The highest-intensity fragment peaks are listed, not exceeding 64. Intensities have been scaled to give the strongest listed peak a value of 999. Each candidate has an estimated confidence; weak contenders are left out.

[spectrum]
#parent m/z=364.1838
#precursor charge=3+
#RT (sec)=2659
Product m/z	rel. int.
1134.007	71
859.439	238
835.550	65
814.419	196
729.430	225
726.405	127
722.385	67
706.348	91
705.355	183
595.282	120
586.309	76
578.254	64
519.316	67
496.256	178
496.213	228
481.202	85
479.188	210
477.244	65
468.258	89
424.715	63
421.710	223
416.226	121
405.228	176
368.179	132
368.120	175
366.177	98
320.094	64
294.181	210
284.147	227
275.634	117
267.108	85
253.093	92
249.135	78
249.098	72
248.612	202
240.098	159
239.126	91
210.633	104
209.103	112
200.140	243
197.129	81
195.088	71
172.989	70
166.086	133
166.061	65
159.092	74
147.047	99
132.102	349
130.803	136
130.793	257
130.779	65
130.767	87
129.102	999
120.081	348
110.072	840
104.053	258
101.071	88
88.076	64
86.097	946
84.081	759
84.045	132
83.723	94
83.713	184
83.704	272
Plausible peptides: {"KHDDVMAKF": "99%"}
PTMs: none
Chemical formula: C48H75N13O14S
Calculated mass: 1089.5277 Da
Bond coverage: 4 of 8
Neutral mass: 1089.530 Da
Explained peaks: y1 = 166.09 | y2 = 294.18 | y4 = 496.26 | b4 = 496.21 | b4++ = 248.61 | b5 = 595.28 | b2-NH3 = 249.14 | b4-NH3 = 479.19 | b4-NH3++ = 240.10 | b5-NH3 = 578.25 | internal HDD = 368.12 | immonium K-NH3 = 84.08 | immonium M = 104.05 | immonium H = 110.07 | immonium F = 120.08

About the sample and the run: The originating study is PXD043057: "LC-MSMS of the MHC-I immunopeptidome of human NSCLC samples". The analysed material came from Homo sapiens. Recorded for this sample: material: lung tumor tissue; clinical group: non-small cell lung carcinoma; extract: MHC class I immunoprecipitation (W6/32), eluted peptides. Protease treatment was omitted before the peptides were measured. Instrument used: orbitrap.